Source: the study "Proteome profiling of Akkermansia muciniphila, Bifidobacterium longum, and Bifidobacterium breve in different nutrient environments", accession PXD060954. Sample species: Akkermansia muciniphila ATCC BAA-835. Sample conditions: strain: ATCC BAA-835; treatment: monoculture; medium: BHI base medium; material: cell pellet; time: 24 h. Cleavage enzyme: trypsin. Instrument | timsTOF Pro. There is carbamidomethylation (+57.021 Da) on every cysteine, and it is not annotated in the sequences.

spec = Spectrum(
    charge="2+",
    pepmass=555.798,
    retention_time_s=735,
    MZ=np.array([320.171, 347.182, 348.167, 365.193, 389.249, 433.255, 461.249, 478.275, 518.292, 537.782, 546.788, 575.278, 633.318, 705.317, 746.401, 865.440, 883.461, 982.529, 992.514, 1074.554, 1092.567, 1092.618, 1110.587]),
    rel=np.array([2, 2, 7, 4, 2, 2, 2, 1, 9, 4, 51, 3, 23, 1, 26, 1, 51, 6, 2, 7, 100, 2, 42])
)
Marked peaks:
389.249  y3
518.292  y4
633.318  y5
746.401  y6
883.461  y7
982.529  y8
365.193  b3
478.275  b4
347.182  b3-H2O
348.167  b3-NH3
461.249  b4-NH3
705.317  b6-NH3
546.788  prec-H2O(2+)
1110.587  prec
Rank 1: QVHLDELTR, very strong
Mods: none | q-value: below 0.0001 | From protein: Glucosamine-6-phosphate deaminase (nagB, B2UN29) | Precursor neutral mass: 1109.581 Da | Order taken from the database: L7-R9